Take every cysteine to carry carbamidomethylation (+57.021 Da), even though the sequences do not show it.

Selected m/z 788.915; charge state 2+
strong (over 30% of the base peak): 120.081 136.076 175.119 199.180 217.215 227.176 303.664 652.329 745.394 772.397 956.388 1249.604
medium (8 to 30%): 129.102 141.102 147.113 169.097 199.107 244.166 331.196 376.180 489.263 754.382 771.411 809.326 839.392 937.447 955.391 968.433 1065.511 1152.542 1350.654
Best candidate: LITPSQGDIYLNDK (prob. 0.99)
PTMs: none
Chemical formula: C70H113N17O24
Calculated monoisotopic mass: 1575.8144 Da
Intensity explained: 44%
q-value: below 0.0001
Source protein: ABC-type quaternary amine transporter (IGS65_002770, A0AAX1K4H2)
Location: 50-63
Species: Streptococcus mutans
What each peak is: 147.11 (y1), 376.18 (y3), 489.26 (y4), 652.33 (y5), 937.45 (y8), 1065.51 (y9), 1152.54 (y10), 1249.60 (y11), 1350.65 (y12), 227.18 (b2), 129.10 (y1-H2O), 199.18 (a2), 199.11 (internal TP), 136.08 (Y immonium)

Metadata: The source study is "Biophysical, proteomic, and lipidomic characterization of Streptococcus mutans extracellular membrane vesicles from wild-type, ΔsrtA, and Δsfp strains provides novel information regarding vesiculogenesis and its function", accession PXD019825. The biological material was derived from Streptococcus mutans serotype C. Sample conditions: material: cytoplasmic membrane; medium: Terleckyj defined medium; genotype: wild type. The sample was digested using trypsin. MS/MS acquired on Q Exactive HF.